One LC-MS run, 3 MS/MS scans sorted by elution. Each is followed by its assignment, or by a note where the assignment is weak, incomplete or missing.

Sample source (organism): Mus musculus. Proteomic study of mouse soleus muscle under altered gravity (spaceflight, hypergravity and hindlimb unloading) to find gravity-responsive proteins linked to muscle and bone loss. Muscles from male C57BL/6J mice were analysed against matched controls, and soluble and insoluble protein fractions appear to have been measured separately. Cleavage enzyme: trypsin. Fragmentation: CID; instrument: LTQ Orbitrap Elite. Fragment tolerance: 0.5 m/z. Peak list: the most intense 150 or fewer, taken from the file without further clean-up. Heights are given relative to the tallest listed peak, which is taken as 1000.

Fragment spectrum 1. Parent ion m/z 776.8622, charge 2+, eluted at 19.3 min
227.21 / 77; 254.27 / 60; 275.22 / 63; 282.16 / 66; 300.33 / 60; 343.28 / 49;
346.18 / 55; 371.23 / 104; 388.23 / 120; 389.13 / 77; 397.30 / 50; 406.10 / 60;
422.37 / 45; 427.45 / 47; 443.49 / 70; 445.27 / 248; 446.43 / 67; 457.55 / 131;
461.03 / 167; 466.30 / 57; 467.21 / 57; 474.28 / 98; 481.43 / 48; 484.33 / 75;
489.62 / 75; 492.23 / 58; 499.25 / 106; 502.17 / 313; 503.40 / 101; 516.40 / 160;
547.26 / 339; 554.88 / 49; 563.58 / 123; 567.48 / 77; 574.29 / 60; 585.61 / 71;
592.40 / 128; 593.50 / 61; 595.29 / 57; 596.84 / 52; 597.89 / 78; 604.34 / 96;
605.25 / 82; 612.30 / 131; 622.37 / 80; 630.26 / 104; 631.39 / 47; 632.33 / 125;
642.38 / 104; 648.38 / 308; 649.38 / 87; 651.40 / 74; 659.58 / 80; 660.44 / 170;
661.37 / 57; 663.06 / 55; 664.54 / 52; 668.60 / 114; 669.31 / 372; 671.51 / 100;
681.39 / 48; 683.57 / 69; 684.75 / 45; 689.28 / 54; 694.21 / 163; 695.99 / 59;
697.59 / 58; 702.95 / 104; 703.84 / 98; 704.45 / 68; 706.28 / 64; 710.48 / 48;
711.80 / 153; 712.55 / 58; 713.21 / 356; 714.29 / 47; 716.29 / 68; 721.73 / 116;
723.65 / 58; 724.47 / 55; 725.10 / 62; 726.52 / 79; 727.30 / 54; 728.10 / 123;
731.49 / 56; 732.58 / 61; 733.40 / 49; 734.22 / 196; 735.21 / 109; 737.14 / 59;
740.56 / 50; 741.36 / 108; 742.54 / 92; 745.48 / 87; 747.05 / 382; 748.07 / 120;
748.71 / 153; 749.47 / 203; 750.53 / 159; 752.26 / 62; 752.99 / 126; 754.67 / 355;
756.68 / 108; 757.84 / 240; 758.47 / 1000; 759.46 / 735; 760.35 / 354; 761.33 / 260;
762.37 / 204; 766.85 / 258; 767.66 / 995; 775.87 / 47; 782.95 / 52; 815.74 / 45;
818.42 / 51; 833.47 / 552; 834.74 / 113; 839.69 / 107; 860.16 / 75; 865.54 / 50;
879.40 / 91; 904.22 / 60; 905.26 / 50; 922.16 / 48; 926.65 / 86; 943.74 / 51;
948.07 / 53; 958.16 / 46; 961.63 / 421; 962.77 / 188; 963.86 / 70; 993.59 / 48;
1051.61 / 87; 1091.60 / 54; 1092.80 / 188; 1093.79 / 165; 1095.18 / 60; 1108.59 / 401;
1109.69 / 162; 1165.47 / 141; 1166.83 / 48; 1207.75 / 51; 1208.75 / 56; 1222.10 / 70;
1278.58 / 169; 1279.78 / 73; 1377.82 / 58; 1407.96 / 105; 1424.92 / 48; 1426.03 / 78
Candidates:
1. SEEDMKGSE[Carbamidomethyl]DLKK, probability 45%
2. SEEDMK[Carbamidomethyl]GSEDLKK, probability 10%
3. SEEDMKGSED[Carbamidomethyl]LKK, probability 5%
Ion assignments for the first candidate:
275.22	y2+
346.18	b3+
388.23	y3+
461.03	b4+
547.26	y9++
574.29	b5-H2O+
592.40	b5+
593.50	b5+ iso1
604.34	y10++
669.31	y11++
671.51	y5-H2O+
767.66	parent-H2O++
833.47	y7+
961.63	y8+
962.77	y8+ iso1
1092.80	y9+
1093.79	y9+ iso1
1165.47	b10+
1207.75	y10+
1278.58	b11+
1279.78	b11+ iso1

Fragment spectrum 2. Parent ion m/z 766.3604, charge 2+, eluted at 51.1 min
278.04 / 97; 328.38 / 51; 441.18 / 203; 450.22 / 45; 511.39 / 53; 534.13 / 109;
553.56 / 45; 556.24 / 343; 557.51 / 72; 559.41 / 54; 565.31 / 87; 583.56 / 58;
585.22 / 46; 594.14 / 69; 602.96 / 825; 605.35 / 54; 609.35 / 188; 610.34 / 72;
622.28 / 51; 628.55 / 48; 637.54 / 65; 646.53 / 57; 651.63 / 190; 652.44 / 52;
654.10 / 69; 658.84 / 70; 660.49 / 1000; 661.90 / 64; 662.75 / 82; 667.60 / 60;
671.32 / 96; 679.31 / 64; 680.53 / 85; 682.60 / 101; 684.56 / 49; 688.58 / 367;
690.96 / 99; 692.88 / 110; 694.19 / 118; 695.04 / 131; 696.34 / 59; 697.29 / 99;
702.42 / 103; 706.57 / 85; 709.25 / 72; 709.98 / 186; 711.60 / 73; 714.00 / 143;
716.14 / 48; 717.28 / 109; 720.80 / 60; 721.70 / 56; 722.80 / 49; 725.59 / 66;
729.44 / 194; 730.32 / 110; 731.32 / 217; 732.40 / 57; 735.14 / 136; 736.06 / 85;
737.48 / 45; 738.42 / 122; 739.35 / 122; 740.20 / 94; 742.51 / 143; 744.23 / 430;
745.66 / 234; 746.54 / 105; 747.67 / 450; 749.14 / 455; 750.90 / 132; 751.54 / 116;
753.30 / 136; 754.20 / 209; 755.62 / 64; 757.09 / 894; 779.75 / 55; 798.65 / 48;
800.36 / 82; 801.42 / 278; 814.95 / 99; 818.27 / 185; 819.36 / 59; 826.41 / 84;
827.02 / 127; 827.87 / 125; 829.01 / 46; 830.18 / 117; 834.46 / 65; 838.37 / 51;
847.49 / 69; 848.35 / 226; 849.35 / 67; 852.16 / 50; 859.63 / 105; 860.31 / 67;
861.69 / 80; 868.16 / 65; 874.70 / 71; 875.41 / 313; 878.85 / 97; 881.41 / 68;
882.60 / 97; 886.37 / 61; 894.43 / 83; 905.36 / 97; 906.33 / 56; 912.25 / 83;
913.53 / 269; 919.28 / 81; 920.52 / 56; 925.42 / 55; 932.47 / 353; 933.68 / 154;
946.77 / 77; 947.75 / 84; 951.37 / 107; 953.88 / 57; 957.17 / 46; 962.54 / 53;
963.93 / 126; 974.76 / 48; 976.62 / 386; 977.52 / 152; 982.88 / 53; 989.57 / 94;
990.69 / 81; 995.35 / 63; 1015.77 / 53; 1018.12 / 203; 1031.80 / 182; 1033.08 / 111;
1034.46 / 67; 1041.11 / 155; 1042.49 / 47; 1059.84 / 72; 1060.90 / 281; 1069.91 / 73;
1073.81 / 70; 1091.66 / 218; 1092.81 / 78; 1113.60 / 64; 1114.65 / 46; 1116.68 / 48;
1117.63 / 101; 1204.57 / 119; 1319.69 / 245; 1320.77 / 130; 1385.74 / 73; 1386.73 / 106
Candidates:
1. LVDSK[Carbamidomethyl]NFDDYMK, probability 70%
Ion assignments:
328.38	b3+
441.18	y3+
556.24	y4+
602.96	y9++
660.49	y10++
671.32	y5+
709.98	y11++
757.09	parent-H2O++
801.42	y6-NH3+
818.27	y6+
819.36	y6+ iso1
861.69	b7+
932.47	y7+
976.62	b8+
977.52	b8+ iso1
1091.66	b9+
1092.81	b9+ iso1
1117.63	y8+
1204.57	y9+
1319.69	y10+
1320.77	y10+ iso1
1385.74	b11+

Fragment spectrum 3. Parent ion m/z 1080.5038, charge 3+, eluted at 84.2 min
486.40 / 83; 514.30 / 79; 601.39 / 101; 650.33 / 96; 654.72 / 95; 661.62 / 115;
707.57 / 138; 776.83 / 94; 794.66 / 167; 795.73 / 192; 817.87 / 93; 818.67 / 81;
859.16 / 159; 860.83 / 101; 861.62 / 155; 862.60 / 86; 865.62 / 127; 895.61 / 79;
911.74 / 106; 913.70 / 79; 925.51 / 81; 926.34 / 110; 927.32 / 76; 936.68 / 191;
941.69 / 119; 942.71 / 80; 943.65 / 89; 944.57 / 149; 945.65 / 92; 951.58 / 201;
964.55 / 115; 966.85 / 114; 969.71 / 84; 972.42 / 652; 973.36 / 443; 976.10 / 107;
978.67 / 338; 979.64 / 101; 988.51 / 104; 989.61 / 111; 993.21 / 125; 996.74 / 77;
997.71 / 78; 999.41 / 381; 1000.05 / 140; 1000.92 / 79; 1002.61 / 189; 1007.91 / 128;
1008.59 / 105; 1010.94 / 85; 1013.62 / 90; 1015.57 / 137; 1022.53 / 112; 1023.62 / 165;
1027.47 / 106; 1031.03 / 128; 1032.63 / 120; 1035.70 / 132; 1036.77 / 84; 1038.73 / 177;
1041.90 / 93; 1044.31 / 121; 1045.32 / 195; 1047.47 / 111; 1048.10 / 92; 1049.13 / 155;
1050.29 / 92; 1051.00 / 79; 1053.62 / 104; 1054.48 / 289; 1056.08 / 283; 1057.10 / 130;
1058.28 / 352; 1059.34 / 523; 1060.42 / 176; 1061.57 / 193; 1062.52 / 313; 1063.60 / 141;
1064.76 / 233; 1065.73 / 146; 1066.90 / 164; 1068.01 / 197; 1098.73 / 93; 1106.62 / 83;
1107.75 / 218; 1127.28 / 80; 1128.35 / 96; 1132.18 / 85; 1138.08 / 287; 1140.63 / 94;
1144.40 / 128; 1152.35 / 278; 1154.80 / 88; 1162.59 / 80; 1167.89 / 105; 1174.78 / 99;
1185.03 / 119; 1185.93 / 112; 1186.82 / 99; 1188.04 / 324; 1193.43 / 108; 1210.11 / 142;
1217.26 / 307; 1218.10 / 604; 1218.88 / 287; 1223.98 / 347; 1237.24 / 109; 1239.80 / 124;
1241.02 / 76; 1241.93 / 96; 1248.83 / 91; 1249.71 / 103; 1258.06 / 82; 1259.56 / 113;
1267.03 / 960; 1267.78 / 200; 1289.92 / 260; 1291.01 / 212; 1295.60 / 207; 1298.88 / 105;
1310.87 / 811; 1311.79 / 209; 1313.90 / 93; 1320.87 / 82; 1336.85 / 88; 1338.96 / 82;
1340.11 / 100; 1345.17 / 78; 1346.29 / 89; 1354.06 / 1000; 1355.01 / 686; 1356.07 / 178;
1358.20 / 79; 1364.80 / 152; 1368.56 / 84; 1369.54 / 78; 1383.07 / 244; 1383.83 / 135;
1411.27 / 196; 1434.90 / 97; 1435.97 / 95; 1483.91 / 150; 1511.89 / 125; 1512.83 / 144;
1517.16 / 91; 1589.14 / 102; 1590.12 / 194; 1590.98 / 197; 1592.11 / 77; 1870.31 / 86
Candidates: unknown